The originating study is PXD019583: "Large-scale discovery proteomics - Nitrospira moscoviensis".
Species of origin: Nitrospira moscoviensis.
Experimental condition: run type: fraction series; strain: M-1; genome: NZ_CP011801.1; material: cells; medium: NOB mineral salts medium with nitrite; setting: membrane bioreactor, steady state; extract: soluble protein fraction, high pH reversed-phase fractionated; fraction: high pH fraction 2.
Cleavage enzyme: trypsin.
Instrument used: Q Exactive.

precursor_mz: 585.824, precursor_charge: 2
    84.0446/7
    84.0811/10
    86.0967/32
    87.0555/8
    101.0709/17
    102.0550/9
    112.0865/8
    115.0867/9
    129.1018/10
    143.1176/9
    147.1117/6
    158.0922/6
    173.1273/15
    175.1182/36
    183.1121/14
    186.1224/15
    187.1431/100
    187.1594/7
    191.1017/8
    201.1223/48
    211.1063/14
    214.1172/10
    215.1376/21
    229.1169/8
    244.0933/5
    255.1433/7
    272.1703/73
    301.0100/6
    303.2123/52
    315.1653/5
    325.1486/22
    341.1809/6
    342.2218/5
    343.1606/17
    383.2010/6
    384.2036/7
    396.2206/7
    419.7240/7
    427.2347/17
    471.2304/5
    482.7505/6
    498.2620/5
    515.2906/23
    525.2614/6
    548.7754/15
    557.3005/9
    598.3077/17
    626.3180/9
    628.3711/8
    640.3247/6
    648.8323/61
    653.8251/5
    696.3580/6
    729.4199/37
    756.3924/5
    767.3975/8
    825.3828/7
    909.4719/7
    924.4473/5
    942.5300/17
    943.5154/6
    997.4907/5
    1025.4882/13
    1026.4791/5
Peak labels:
303.2123,y2
201.1223,a2
729.4199,y6
175.1182,y1
86.0967,imm(L/I)
515.2906,y4
325.1486,b3-H2O
942.5300,y8
343.1606,b3
211.1063,b2-H2O
84.0811,imm(K-NH3)
102.0550,a1
628.3711,y5
229.1169,b2
87.0555,imm(N)
112.0865,imm(R-NH3)
84.0446,imm(E-H2O)
341.1809,int(PDK)
158.0922,y1-NH3
525.2614,b5-H2O
498.2620,y4-NH3
315.1653,a3
Candidate: EVNVTLPDKR
Confidence: 0.99
Chemical formula: C50H87N15O17
Calculated monoisotopic mass: 1169.6404 Da
Explained intensity: 40%
Bonds covered: 7 of 9
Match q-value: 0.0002
Source protein: Putative periplasmic serine endoprotease DegP-like (NITMOv2_0222, A0A0K2G6R1)
Species: Nitrospira moscoviensis